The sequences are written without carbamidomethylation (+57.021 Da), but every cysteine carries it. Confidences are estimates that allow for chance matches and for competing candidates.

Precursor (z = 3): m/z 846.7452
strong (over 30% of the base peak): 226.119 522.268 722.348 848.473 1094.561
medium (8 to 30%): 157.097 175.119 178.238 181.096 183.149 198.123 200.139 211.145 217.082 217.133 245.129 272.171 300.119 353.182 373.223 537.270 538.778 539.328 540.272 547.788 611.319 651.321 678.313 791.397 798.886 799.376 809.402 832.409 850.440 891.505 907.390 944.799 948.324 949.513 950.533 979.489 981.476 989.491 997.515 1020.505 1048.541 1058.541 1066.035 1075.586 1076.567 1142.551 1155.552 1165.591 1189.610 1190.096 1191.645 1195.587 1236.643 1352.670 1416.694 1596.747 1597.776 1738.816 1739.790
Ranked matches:
1) ESTFLDEGPNEQEITPLQHTPR (strong, 90%)
PTMs: none
Error: +4.1 ppm
Share of listed intensity explained: 12%
Cleavages seen: 7 of 21
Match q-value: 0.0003
Protein: Microtubule-associated protein 1A (Map1a, Q9QYR6)
Protein positions: 1698-1719
Observed mass: 2537.214 Da
Order not fixed by the main ion series: E1-S2, T3-Q12, E13-I14, P16-H19
Assigned peaks: 848.473 = y7, 175.119 = y1, 949.513 = y8, 272.171 = y2, 373.223 = y3, 300.119 = b3-H2O, 1191.645 = y10, 217.082 = b2

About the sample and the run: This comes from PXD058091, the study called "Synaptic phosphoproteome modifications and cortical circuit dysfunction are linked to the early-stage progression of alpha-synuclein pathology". The analysed material came from Mus musculus. Sample details: strain: C57; material: sensorimotor cortex homogenate; treatment: monomeric alpha-synuclein (control); time: 3 months post-injection; extract: phosphopeptide enrichment (PolyMAC). Proteins were subjected to digestion with trypsin. Peptides were fragmented with HCD and the spectra were recorded on Orbitrap Fusion Lumos.